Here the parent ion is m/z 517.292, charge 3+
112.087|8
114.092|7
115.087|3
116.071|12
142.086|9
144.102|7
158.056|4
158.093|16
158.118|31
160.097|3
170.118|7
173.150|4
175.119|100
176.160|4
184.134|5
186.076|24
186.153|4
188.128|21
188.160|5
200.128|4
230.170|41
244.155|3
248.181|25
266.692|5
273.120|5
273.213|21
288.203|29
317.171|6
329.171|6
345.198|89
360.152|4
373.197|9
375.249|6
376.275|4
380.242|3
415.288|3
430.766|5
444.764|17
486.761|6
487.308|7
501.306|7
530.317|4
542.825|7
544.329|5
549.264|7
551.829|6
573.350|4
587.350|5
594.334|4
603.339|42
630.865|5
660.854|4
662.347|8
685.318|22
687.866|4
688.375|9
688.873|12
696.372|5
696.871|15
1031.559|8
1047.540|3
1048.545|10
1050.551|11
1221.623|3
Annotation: 112.087 (imm. R-NH3), 158.093 (y1-NH3), 175.119 (y1), 230.170 (intact tag), 273.120 (y2-NH3), 345.198 (b1), 360.152 (y3-NH3), 380.242 (b3 2+), 415.288 (internal GK(+229.16)), 444.764 (b4 2+), 487.308 (internal K(+229.16)E), 501.306 (b5 2+), 542.825 (b6-H2O 2+), 544.329 (internal GK(+229.16)E), 549.264 (y5), 551.829 (b6 2+), 587.350 (b7 2+), 594.334 (y9-H2O 2+), 603.339 (y9 2+), 630.865 (b8 2+), 662.347 (y6), 688.375 (b9 2+), 688.873 (b9 2+ isotope)
Call: (+229.16)-DGK(+229.16)ELTASDR [99%]
PTMs: a TMT 6/10/11-plex tag on the N-terminus and a TMT 6/10/11-plex tag on K3; Chemical formula: C59[13C]8H114N16[15N]2O23; Theoretical neutral mass: 1548.8513 Da; Explained intensity: 52%; Protein: Titin (Ttn, A2ASS6); Location: 5037-5046; Taxon: Mus musculus; Order not shown by the fragments: G2-K3

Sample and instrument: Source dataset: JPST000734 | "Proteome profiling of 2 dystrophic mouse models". The material is from Mus musculus. The sample: strain: C57BL/6 background; material: tibialis anterior muscle; health: mixed: healthy and Duchenne muscular dystrophy models; time: 16 weeks of age; multiplexed genotypes: wild type, mdx, mdx52 (3 mice each); fraction: IEF fraction 38. Peptides were produced with trypsin as the protease. Setup: Q Exactive, HCD.